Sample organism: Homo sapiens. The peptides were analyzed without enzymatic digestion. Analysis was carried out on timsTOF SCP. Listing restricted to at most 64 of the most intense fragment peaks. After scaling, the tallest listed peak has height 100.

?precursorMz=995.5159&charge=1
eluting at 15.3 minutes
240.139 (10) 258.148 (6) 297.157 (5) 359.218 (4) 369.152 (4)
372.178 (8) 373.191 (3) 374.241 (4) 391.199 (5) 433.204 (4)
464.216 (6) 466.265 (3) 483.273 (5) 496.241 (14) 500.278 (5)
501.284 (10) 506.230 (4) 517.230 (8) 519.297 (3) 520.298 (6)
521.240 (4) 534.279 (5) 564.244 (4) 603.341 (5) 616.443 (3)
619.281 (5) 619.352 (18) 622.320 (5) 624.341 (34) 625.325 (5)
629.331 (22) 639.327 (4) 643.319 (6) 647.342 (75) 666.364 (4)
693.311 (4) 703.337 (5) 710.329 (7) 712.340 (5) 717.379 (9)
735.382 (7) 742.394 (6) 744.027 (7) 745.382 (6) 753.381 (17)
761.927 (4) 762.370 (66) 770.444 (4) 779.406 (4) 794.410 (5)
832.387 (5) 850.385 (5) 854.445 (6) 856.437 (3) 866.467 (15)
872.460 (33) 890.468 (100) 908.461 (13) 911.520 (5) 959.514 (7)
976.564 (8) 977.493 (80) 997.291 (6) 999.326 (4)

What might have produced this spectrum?
EIEKFDKS, probability 0.99

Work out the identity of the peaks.
y4 = 496.241, y5 = 624.341, y6 = 753.381, y7 = 866.467, b3 = 372.178, b4 = 500.278, b5 = 647.342, b6 = 762.370, b7 = 890.468, b5-H2O = 629.331, b7-H2O = 872.460, a5 = 619.352, precursor-H2O = 977.493, int(EK-H2O) = 240.139, int(EK) = 258.148, int(KFD) = 391.199, int(KFDK) = 519.297

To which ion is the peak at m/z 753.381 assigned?
m/z: 753.381 | Ion: y6 | Description: the last 6 residues (EKFDKS), charge 1+

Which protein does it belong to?
Thymosin beta-4, Y-chromosomal (TMSB4Y, O14604), residues 9 to 16; it is shared, with other genes numbering 1.

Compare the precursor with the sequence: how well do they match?
Expected m/z 995.5044; deviation +11.5 ppm.